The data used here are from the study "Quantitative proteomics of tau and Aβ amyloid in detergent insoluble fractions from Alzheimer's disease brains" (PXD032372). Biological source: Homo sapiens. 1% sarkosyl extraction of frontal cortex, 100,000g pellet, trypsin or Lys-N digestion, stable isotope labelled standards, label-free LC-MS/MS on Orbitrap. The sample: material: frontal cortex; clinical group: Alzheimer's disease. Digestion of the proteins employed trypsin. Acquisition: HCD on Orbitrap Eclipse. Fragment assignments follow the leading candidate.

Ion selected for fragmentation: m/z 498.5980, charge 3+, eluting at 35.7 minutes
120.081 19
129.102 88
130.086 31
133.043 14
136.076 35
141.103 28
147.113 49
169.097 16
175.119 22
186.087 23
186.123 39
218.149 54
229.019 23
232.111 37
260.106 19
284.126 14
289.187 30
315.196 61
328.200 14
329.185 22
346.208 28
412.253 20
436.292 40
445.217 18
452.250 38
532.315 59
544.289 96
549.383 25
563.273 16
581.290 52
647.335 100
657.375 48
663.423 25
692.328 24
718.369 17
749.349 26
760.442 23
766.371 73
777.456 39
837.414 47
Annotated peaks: {"147.113": "y1 +K", "218.149": "y2 +A", "289.187": "y3 +A", "452.250": "y4 +Y", "581.290": "y5 +E", "766.371": "y7 +GQ", "837.414": "y8 +A", "260.106": "b2 +C[Carbamidomethyl]V", "445.217": "b3 +K[Carbamidomethyl]", "544.289": "b4 +V", "657.375": "b5 +L", "129.102": "y1-H2O", "130.086": "y1-NH3", "692.328": "y6-NH3", "749.349": "y7-NH3", "133.043": "a1", "232.111": "a2", "186.087": "internal GQ", "136.076": "imm Y"}
Proposed sequence: C[Carbamidomethyl]VK[Carbamidomethyl]VLAGQEYAAK
P(correct): 0.70
Competing matches: [Carbamidomethyl]-C[Carbamidomethyl]VKVLAGQEYAAK (0.20)
Positional isomers that this scan does not fully resolve.
Protein's organism: Homo sapiens
Neutral mass: 1492.772 Da